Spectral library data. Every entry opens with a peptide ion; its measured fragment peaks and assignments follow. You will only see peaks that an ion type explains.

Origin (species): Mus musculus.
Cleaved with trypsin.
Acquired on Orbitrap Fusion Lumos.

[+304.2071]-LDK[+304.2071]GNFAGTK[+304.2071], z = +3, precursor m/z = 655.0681
120.08(29) "F immonium"
276.13(32) "internal FAG"
305.21(100) "cleaved tag"
390.30(37) "a_1"
418.30(68) "b_1"
451.32(92) "y_1"
533.33(80) "b_2"
609.39(60) "y_3"
680.42(45) "y_4"
827.50(36) "y_5"
Probability correct: 0.99

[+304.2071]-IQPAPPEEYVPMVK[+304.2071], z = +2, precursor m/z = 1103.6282
305.22(15) "cleaved tag"
324.16(11) "internal PPE"
390.31(20) "a_1"
418.30(48) "b_1"
451.32(31) "y_1"
453.20(25) "internal PPEE"
546.36(62) "b_2"
550.39(15) "y_2"
616.26(27) "internal PPEEY"
643.41(11) "b_3"
686.46(16) "a_4"
714.45(43) "b_4"
778.48(100) "y_4"
1492.83(10) "y_10"
Probability correct: 0.99

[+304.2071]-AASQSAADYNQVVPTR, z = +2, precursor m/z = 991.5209
112.09(11) "R-NH3 immonium"
136.08(5) "Y immonium"
175.12(36) "y_1"
305.22(24) "cleaved tag"
348.26(14) "a_1"
356.20(20) "y_3-NH3"
373.22(36) "y_3"
376.25(40) "b_1"
447.30(17) "b_2"
472.29(11) "y_4"
534.33(18) "b_3"
571.36(9) "y_5"
662.38(15) "b_4"
749.41(11) "b_5"
796.43(7) "y_7-NH3"
813.46(10) "y_7"
820.45(9) "b_6"
891.49(10) "b_7"
976.53(100) "y_8"
1006.51(23) "b_8"
1091.56(8) "y_9"
1162.59(12) "y_10"
1169.57(6) "b_9"
1233.63(8) "y_11"
1320.68(15) "y_12"
1535.76(14) "y_14"
1606.80(14) "y_15"
Probability correct: 0.99

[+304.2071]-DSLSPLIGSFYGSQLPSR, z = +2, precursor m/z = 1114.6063
120.08(32) "F immonium"
136.08(51) "Y immonium"
175.12(47) "y_1"
305.21(39) "cleaved tag"
342.18(50) "y_3-NH3"
359.20(45) "y_3"
420.24(100) "b_1"
507.28(84) "b_2"
592.37(42) "a_3"
620.36(82) "b_3"
707.39(98) "b_4"
907.47(35) "y_8"
917.53(45) "b_6"
1198.60(35) "y_11"
1521.81(34) "y_14"
Probability correct: 0.99